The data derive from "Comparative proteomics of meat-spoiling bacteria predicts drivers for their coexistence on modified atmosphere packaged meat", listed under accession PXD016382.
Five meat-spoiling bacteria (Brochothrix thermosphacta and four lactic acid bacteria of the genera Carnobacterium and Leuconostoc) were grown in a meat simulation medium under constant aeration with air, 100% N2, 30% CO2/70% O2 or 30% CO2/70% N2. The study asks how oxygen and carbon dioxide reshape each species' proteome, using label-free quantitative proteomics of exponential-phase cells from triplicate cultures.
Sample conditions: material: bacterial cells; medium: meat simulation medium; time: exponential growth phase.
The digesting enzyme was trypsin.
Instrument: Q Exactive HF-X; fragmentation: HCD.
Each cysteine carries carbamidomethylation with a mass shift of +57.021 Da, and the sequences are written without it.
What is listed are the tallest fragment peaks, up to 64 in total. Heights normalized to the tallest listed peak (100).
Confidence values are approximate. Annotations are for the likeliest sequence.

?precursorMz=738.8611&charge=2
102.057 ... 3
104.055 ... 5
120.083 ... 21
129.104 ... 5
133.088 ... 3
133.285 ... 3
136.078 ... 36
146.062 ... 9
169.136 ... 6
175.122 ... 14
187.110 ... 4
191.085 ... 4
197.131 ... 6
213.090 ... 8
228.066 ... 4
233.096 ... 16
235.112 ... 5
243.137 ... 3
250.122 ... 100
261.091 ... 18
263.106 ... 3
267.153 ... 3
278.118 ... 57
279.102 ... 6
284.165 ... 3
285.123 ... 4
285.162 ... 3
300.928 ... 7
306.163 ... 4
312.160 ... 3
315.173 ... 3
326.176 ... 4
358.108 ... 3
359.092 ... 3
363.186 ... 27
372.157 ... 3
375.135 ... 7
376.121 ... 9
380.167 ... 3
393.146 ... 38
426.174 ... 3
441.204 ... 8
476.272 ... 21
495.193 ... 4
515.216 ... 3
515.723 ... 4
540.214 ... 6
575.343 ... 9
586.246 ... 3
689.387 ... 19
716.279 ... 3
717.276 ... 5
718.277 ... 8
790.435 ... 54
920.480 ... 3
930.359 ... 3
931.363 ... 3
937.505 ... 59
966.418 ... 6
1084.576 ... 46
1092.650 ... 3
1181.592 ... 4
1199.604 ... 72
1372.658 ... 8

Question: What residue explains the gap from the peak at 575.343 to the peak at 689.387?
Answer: Observed 114.044, residue mass 114.043, matched to asparagine (N).

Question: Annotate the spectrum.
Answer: 175.122 [y1 +R] | 306.163 [y2 +M] | 363.186 [y3 +G] | 476.272 [y4 +L] | 575.343 [y5 +V] | 689.387 [y6 +N] | 790.435 [y7 +T] | 937.505 [y8 +F] | 1084.576 [y9 +F] | 1199.604 [y10 +D] | 278.118 [b2 +NY] | 393.146 [b3 +D] | 540.214 [b4 +F] | 920.480 [y8-NH3] | 1181.592 [y10-H2O] | 261.091 [b2-NH3] | 375.135 [b3-H2O] | 376.121 [b3-NH3] | 250.122 [a2] | 235.112 [internal DF-CO] | 263.106 [internal DF] | 279.102 [internal YD] | 315.173 [internal TNV] | 426.174 [internal YDF] | 104.055 [immonium M] | 120.083 [immonium F] | 136.078 [immonium Y]

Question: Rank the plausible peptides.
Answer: NYDFFTNVLGMR 0.99